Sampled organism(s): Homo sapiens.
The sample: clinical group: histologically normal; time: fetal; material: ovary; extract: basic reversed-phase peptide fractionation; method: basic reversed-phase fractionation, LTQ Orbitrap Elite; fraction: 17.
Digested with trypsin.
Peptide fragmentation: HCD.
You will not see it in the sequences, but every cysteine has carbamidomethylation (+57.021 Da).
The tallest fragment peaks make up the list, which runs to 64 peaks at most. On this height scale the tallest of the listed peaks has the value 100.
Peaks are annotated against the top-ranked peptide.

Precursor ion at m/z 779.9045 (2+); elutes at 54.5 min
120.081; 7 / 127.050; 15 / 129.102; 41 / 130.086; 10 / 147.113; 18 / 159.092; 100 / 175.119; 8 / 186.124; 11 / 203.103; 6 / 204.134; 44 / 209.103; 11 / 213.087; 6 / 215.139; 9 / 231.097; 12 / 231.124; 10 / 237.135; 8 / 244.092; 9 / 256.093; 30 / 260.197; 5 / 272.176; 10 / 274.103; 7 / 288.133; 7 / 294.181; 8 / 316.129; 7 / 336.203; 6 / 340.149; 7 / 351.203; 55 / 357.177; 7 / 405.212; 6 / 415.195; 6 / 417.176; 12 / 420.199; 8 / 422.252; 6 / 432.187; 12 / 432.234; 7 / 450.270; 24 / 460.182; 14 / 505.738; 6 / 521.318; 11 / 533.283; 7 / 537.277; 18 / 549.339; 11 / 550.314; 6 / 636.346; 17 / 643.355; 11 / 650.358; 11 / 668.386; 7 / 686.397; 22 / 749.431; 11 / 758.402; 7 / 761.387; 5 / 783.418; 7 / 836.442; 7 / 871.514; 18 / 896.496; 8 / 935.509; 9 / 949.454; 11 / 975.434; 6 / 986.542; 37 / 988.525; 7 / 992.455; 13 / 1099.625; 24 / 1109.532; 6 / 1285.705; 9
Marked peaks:
  120.08 imm F
  129.10 y1-H2O
  130.09 y1-NH3
  147.11 y1
  159.09 imm W
  186.12 y2-H2O
  204.13 y2
  237.14 int HV
  256.09 b2-H2O
  274.10 b2
  288.13 int EW-CO
  316.13 int EW
  336.20 int HVV
  351.20 y3
  415.20 int WLD
  422.25 int GKHV
  432.19 a3
  450.27 y4
  460.18 b3
  505.74 b8++
  549.34 y5
  550.31 y10++
  643.36 y11++
  686.40 y6
  871.51 y8
  986.54 y9
  992.46 b8-H2O
  1099.63 y10
  1109.53 b9
  1285.71 y11
Assignment: (+43.01)-TEWLDGKHVVFGK
P(correct): 99%
Formula: C72H107N19O20 | Theoretical neutral mass: 1557.7940 Da | Mass error: +0.3 ppm | Share of listed intensity explained: 65% | Residues whose order the peaks leave open: T1-E2, G6-K7